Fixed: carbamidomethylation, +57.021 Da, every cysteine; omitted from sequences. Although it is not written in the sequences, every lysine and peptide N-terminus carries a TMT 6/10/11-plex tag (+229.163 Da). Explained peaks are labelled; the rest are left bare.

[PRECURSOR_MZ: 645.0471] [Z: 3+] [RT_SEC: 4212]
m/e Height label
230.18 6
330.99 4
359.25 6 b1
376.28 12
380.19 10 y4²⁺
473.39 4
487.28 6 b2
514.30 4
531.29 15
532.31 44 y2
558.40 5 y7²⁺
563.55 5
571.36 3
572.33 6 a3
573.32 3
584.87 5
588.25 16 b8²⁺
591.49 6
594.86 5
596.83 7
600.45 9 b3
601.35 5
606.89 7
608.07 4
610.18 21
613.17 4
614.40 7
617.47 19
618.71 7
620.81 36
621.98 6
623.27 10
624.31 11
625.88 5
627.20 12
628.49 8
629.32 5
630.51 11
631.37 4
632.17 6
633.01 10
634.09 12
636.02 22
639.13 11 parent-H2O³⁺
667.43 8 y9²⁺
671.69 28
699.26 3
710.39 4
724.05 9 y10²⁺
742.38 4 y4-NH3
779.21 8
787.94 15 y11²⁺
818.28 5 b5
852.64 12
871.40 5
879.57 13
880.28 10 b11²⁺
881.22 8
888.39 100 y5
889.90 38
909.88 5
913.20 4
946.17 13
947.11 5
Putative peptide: EQLAFQVEQVKR
Certainty: secure
Mods: only the fixed ones
Chemical formula: C81[13C]8H147N21[15N]2O24
Monoisotopic mass: 1932.1198 Da
Bonds covered: 8 of 11
Protein: Huntingtin-interacting protein 1-related protein (HIP1R, O75146)
Protein positions: 490-501
Organism: Homo sapiens
Precursor neutral mass: 1932.119 Da
Stretches of unproven order: A4-F5, Q6-V7, Q9-V10

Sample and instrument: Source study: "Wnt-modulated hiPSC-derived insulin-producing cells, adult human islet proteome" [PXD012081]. This sample is of Homo sapiens origin. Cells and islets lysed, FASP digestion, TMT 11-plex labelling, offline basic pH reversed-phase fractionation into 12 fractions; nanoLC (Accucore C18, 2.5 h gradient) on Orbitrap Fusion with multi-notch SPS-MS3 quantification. Sample conditions: run type: fraction series; material: hiPSC-derived pancreatic endocrine cells and adult pancreatic islets (mixed in TMT pool); extract: basic pH reversed-phase peptide fraction. Cleavage enzyme: trypsin. MS2 spectra: CID, acquired on Orbitrap Fusion. Expect fragment mass errors of up to 0.5 m/z.